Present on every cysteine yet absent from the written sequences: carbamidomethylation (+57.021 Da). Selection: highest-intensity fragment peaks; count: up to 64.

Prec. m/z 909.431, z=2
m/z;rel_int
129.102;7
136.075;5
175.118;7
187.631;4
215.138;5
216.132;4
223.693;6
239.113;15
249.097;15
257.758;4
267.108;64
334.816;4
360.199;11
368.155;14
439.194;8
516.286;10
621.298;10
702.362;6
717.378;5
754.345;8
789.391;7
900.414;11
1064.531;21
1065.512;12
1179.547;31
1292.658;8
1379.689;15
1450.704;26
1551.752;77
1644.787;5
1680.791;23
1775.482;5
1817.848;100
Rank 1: HETASIDQFSWGVANR
Match confidence: 0.99
Modifications: none; Elemental formula: C79H116N24O26; Calculated monoisotopic mass: 1816.8493 Da; Cleavages seen: 12 of 15; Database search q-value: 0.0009; Neutral mass: 1816.847 Da; Residues the ladder does not order: Q8-F9, G12-V13, A14-N15
Labelled peaks: 1817.848 [precursor], 1551.752 [y14], 267.108 [b2], 1179.547 [y10], 1450.704 [y13], 1680.791 [y15], 1064.531 [y9], 1379.689 [y12], 249.097 [b2-H2O], 239.113 [a2], 368.155 [b3], 360.199 [y3], 900.414 [precursor-H2O^2], 621.298 [b6-H2O], 516.286 [y5], 1292.658 [y11], 754.345 [b7], 439.194 [b4], 789.391 [y7], 175.118 [y1], 702.362 [y6]

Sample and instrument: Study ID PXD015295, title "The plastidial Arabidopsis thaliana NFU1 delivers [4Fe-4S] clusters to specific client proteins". Sample: Arabidopsis thaliana. Recorded for this sample: material: seedlings; time: 14 days; extract: anti-GFP co-immunoprecipitate. The digesting enzyme was trypsin. The instrument used was Q Exactive. Processing: isotope clusters collapsed and converted to charge 1; other peaks left as measured.